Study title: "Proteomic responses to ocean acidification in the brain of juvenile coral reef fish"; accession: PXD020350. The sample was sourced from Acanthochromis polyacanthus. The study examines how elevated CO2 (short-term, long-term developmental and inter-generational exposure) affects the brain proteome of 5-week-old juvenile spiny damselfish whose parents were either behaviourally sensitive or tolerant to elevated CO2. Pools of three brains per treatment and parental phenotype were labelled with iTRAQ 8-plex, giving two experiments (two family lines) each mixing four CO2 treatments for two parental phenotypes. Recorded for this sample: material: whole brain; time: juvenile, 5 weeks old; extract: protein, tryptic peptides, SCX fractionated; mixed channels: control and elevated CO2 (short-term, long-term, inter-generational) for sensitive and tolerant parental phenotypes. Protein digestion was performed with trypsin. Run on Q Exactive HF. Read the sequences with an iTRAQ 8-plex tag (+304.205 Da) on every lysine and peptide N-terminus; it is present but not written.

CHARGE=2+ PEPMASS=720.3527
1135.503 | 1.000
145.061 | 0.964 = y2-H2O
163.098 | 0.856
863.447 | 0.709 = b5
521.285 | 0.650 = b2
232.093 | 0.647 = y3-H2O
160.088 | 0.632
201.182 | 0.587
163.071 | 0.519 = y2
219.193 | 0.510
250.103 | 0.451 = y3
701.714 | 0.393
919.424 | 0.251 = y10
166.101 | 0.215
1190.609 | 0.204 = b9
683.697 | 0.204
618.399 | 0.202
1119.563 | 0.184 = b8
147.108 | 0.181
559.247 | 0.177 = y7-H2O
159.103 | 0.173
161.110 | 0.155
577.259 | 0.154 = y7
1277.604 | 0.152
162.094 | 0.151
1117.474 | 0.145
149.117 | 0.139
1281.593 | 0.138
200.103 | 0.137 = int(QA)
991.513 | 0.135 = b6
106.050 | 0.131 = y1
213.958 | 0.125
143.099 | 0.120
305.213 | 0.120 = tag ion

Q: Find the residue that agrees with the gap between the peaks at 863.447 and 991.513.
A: It works out to 128.066, which fits glutamine (Q) (residue mass 128.059).

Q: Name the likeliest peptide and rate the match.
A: TDRADQAGASGS (confidence 99%)

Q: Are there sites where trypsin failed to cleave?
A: 1: after R3.

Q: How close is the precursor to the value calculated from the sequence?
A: The deviation from the calculated m/z of 720.3550 is -3.2 ppm.

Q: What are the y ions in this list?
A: y1, y2, y3, y7 and y10.

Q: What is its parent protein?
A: Protein prune homolog 2 (A0A3Q1EL28), residues 314 to 325.